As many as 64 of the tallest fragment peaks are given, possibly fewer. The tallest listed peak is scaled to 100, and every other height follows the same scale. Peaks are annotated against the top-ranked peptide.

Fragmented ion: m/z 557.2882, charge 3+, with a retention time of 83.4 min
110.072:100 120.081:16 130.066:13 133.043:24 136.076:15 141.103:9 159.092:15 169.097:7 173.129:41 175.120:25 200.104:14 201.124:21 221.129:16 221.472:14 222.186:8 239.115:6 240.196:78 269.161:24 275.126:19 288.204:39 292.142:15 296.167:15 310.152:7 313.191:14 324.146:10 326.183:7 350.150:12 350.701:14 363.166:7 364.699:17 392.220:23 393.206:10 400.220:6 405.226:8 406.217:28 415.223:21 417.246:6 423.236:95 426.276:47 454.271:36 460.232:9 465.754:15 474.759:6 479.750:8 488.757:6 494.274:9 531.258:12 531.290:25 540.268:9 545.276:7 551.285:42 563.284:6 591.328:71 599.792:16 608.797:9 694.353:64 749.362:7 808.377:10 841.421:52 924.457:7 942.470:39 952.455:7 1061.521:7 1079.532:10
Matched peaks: 175.120 is y(1), 288.204 is y(2), 417.246 is y(3), 531.290 is y(4), 694.353 is y(5), 841.421 is y(6), 942.470 is y(7), 1079.532 is y(8), 540.268 is y(8)^2+, 591.328 is b(4), 296.167 is b(4)^2+, 364.699 is b(5)^2+, 415.223 is b(6)^2+, 488.757 is b(7)^2+, 400.220 is y(3)-17, 924.457 is y(7)-18, 1061.521 is y(8)-18, 531.258 is y(8)-18^2+, 406.217 is b(6)-18^2+, 479.750 is b(7)-18^2+, 551.285 is p-18^3+, 239.115 is internal-HT, 350.150 is internal-WY, 110.072 is Imm-H, 120.081 is Imm-F, 136.076 is Imm-Y, 159.092 is Imm-W
Sequences that fit:
1. KIWYHTFYNELR: 98%
Calculated monoisotopic mass: 1668.8413 Da
Bonds covered: 8 of 11
Protein match: Beta-actin-like protein 2 (ACTBL2, Q562R1)
Location: 85-96
Organism: Homo sapiens
Residues whose order the peaks leave open: K1-Y4
Likely interfering peptide: SIAQYWLGC[+57.0215]PAPGHL, charge 3, m/z 557.28; its peaks: 201.124 is b(2), 269.161 is y(2), 326.183 is y(3), 423.236 is y(4), 494.274 is y(5), 563.284 is b(5), 749.362 is b(6), 808.377 is y(8)

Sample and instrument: Species: Homo sapiens. The sample: material: kidney tissue; method: LC-MS/MS, Q Exactive HF. Fragmented by HCD.